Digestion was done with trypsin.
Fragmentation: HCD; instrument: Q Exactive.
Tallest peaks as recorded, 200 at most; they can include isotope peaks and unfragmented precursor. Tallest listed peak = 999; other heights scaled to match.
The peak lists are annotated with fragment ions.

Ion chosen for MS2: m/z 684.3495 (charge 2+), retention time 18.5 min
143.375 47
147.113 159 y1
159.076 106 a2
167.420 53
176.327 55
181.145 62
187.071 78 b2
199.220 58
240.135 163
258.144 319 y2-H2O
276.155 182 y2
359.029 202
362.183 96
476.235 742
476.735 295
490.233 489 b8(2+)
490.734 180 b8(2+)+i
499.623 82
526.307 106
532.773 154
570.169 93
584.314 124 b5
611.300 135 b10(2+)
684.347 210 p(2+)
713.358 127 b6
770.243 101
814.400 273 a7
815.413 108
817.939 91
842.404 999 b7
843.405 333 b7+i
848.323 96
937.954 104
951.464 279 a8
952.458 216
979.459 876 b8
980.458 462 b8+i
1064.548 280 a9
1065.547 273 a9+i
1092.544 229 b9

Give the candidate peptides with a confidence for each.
{"GEQLREEHIEK": "98%"}

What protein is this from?
Eukaryotic translation initiation factor 3 subunit B (PRT1, A0A175VUQ0), residues 616 to 626.

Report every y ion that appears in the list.
y1 and y2.

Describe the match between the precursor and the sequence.
The calculated m/z is 684.3493, so the error is +0.3 ppm.